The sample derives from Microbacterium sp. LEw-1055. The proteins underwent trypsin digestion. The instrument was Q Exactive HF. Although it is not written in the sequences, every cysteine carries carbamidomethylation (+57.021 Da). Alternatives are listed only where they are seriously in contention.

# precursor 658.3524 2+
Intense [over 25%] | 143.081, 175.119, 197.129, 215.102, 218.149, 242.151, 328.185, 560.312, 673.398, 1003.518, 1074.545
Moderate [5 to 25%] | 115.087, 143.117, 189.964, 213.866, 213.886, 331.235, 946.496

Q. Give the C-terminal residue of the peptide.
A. Arginine, R.

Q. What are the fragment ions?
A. 242.151 b_3+ | 1003.518 y_10+ | 143.081 b_2+ | 1074.545 y_11+ | 560.312 y_5+ | 175.119 y_1+ | 673.398 y_6+ | 115.087 a_2+ | 946.496 y_9+

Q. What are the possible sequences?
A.
  AAVAGGSELGTQVR 0.99